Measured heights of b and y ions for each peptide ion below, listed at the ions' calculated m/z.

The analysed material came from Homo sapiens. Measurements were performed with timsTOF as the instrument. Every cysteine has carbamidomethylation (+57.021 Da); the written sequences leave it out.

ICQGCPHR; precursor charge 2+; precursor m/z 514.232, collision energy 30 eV
(312.178) 100 = y2
(409.231) 95 = y3
(569.261) 65 = y4
(626.283) 68 = y5
(754.341) 76 = y6
(914.372) 8 = y7

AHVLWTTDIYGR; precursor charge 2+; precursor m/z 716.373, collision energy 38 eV
(209.103) 84 = b2
(308.172) 66 = b3
(421.256) 63 = b4
(508.288) 100 = y4
(607.335) 62 = b5
(623.315) 89 = y5
(724.362) 53 = y6
(825.410) 55 = y7
(1011.489) 83 = y8
(1037.542) 64 = b9
(1124.573) 52 = y9
(1223.642) 29 = y10

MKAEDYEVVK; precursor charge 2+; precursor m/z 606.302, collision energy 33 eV
(246.181) 28 = y2
(331.180) 70 = b3
(345.250) 53 = y3
(474.292) 100 = y4
(637.356) 85 = y5
(738.313) 53 = b6
(752.383) 45 = y6
(867.355) 41 = b7
(881.425) 28 = y7
(952.462) 83 = y8
(966.424) 44 = b8

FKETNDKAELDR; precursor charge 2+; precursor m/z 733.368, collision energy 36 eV
(290.146) 96 = y2
(405.213) 72 = b3
(603.310) 80 = y5
(731.405) 100 = y6
(735.331) 98 = b6
(846.432) 86 = y7
(863.426) 71 = b7
(960.474) 92 = y8
(1061.522) 62 = y9
(1063.505) 69 = b9
(1176.589) 54 = b10
(1190.565) 29 = y10
(1291.616) 40 = b11

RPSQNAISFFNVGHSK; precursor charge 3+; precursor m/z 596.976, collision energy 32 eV
(321.172) 59 = y6²⁺
(428.225) 22 = y4
(469.252) 46 = b4
(501.262) 100 = b9²⁺
(511.756) 76 = y9²⁺
(527.294) 25 = y5
(568.298) 94 = y10²⁺
(583.295) 57 = b5
(641.337) 51 = y6
(654.332) 95 = b6
(767.416) 12 = b7
(768.384) 16 = y14²⁺
(788.405) 30 = y7
(854.448) 49 = b8
(935.473) 42 = y8
(1001.516) 72 = b9
(1022.505) 14 = y9
(1148.585) 15 = b10

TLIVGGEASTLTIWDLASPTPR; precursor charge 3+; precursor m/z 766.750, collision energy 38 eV
(215.139) 66 = b2
(328.223) 77 = b3
(427.292) 67 = b4
(470.272) 59 = y4
(557.304) 49 = y5
(628.341) 100 = y6
(670.377) 43 = b7
(741.414) 49 = b8
(741.425) 41 = y7
(856.452) 43 = y8
(1042.532) 39 = y9
(1042.555) 46 = y20²⁺
(1256.663) 19 = y11

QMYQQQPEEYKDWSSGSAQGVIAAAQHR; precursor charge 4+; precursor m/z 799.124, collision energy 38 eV
(260.106) 32 = b2
(440.236) 51 = y3
(511.274) 62 = y4
(582.311) 33 = y5
(633.339) 49 = y13²⁺
(653.348) 38 = y6
(676.855) 93 = y14²⁺
(720.371) 100 = y15²⁺
(766.432) 89 = y7
(807.345) 39 = b6
(865.500) 56 = y8
(922.522) 89 = y9
(1036.936) 31 = b17²⁺
(1258.102) 45 = y23²⁺

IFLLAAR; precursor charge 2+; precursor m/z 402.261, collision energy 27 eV
(246.156) 55 = y2
(317.193) 83 = y3
(430.277) 100 = y4
(543.361) 78 = y5
(690.430) 89 = y6

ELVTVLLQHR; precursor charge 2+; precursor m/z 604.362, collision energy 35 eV
(243.134) 15 = b2
(342.202) 13 = b3
(440.236) 25 = y3
(443.250) 28 = b4
(553.320) 56 = y4
(666.405) 85 = y5
(765.473) 48 = y6
(866.521) 100 = y7
(896.545) 3 = b8
(965.589) 29 = y8

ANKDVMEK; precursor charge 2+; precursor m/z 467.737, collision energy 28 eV
(276.155) 94 = y2
(407.196) 72 = y3
(429.209) 44 = b4
(506.264) 42 = y4
(528.278) 100 = b5
(621.291) 59 = y5
(659.318) 39 = b6
(749.386) 71 = y6
(788.361) 56 = b7

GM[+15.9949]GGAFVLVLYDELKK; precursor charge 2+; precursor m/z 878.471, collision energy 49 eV
(275.208) 48 = y2
(388.292) 100 = y3
(517.334) 44 = y4
(537.213) 24 = b6
(632.361) 69 = y5
(636.281) 48 = b7
(749.365) 28 = b8
(795.425) 12 = y6
(848.433) 35 = b9
(908.509) 32 = y7
(961.518) 24 = b10
(1007.577) 32 = y8
(1120.661) 68 = y9
(1219.730) 46 = y10